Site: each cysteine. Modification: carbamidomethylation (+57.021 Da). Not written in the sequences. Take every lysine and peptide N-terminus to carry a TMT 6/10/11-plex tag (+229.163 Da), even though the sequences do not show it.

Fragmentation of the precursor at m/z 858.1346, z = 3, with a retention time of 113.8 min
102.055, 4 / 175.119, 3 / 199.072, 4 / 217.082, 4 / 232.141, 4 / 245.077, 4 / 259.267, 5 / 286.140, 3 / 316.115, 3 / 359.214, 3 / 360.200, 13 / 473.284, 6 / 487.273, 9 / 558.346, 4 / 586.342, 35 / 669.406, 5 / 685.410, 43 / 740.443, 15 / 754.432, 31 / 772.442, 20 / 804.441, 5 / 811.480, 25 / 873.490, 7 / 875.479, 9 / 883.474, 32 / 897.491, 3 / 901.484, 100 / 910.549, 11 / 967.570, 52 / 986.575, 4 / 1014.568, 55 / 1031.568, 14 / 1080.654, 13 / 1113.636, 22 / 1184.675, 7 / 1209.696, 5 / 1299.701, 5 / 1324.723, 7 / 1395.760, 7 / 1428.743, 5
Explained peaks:
- 175.119: y1+
- 232.141: y2+
- 360.200: y4+
- 473.284: y5+
- 804.441: y8+
- 875.479: y9+
- 1031.568: y11+
- 359.214: b1+
- 487.273: b3+
- 586.342: b4+
- 685.410: b5+
- 772.442: b6+
- 901.484: b7+
- 1014.568: b8+
- 1113.636: b9+
- 1184.675: b10+
- 1299.701: b11+
- 1428.743: b12+
- 669.406: y7-CH4SO+
- 740.443: y8-CH4SO+
- 811.480: y9-CH4SO+
- 910.549: y10-CH4SO+
- 967.570: y11-CH4SO+
- 1080.654: y12-CH4SO+
- 1209.696: y13-CH4SO+
- 1324.723: y14-CH4SO+
- 1395.760: y15-CH4SO+
- 754.432: b6-H2O+
- 883.474: b7-H2O+
- 558.346: a4+
- 873.490: a7+
- 986.575: a8+
- 199.072: int(SE-H2O)
- 217.082: int(SE)
- 245.077: int(DE)
- 286.140: int(VAD)
- 316.115: int(ADE)
- 102.055: E immonium
Best match: EAGVVSEIVADEIGVAAM(ox)LLGAGR [99%]
Precursor mass error: +1.5 ppm
Matched intensity: 99%
Backbone bonds with an ion: 18 of 23
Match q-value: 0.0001
Protein match: Pyrimidine-nucleoside phosphorylase (pdp, P39142)
Position in protein: 342-365
Species: Bacillus subtilis
Precursor neutral mass: 2571.382 Da
Order taken from the database: A2-G3, G14-V15, A17-L19, G21-A22

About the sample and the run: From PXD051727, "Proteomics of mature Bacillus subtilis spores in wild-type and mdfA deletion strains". This sample is of Bacillus subtilis PY79 origin. Conditions of this sample: strain: PY79; material: mature spores; extract: high pH reversed-phase peptide fraction; fraction: 4. Enzyme used for proteolysis: trypsin. Source instrument: Orbitrap Fusion.